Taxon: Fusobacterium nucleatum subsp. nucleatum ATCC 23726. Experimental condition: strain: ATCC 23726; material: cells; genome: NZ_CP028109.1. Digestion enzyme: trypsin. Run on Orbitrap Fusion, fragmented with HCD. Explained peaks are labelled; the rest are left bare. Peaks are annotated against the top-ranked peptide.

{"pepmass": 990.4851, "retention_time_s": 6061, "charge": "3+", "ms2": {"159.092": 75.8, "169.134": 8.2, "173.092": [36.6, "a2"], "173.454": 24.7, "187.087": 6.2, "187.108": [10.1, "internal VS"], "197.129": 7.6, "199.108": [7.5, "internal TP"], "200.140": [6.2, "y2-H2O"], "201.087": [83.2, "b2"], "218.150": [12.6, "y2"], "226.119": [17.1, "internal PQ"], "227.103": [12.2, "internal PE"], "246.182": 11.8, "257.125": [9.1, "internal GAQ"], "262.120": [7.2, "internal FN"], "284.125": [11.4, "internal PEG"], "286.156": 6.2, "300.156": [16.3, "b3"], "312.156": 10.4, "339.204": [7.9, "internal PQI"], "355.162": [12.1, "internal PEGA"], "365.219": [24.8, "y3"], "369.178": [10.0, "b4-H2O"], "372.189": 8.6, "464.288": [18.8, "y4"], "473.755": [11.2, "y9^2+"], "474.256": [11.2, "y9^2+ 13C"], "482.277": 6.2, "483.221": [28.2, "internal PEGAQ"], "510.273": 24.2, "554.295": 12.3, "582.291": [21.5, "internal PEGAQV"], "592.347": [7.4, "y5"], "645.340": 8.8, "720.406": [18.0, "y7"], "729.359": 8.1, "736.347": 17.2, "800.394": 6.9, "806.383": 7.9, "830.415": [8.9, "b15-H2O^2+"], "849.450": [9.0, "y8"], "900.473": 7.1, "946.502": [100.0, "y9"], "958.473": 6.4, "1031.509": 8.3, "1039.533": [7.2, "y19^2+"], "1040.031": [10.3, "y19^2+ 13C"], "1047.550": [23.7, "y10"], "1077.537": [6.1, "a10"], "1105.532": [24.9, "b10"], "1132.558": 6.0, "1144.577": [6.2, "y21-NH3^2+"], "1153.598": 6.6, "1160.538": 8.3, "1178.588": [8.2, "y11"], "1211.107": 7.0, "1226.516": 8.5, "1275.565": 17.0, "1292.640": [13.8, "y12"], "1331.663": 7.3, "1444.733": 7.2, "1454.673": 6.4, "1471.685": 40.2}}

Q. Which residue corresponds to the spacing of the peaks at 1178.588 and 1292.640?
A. The difference is 114.052, which corresponds to asparagine (N), residue mass 114.043.

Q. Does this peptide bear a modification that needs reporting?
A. No reportable modification.

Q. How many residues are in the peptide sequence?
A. Its length is 27 residues.

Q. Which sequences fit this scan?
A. AEVSYDNLGRPQISFNMTPEGAQVFAK
Confidence in the match: almost certain, 99%
Runners-up: none in contention

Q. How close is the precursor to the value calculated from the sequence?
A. With a calculated m/z of 990.4869, the error comes to -1.8 ppm.

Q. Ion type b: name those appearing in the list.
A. b2, b3 and b10.